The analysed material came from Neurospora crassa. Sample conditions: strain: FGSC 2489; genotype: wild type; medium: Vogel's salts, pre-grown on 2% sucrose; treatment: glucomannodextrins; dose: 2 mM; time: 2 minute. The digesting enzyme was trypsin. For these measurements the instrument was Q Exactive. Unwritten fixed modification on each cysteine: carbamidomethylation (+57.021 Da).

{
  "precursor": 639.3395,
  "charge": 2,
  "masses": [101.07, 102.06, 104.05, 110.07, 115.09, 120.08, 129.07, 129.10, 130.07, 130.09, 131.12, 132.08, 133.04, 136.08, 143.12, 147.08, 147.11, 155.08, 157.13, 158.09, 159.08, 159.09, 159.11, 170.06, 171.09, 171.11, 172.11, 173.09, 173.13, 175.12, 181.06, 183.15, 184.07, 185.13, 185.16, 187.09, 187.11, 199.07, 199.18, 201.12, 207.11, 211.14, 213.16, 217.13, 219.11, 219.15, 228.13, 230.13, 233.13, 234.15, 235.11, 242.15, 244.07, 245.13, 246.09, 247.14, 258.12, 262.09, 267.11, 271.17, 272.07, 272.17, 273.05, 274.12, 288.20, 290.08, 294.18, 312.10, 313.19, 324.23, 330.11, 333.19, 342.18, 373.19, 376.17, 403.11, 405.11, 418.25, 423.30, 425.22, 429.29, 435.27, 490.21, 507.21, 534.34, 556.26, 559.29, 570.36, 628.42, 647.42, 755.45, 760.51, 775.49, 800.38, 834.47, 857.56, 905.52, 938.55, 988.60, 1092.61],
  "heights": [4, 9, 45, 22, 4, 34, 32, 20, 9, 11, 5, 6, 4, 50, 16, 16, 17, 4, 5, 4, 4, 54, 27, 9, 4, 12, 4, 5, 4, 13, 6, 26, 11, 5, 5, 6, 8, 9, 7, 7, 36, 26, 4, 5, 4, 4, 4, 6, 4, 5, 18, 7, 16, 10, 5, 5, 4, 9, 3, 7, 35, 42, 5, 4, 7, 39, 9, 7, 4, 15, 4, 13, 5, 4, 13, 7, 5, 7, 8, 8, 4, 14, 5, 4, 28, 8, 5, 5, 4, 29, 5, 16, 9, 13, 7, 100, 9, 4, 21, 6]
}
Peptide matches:
- ECMPLIVFVR[Methyl] (prob. 30%)
Observed mass: 1276.664 Da
Fragment matches:
a1	102.06
immonium M	104.05
immonium F	120.08
immonium C(cam)	133.04
y1-NH3	172.11
a2	262.09
y2-NH3	271.17
b2-H2O	272.07
y2	288.20
b2	290.08
internal-PLI	324.23
internal-MPL	342.18
b3-H2O	403.11
y3-NH3	418.25
internal-PLIV	423.30
y7(2+)	429.29
y3	435.27
y4	534.34
internal-PLIVF	570.36
y5	647.42
y6	760.51
y7	857.56
y8	988.60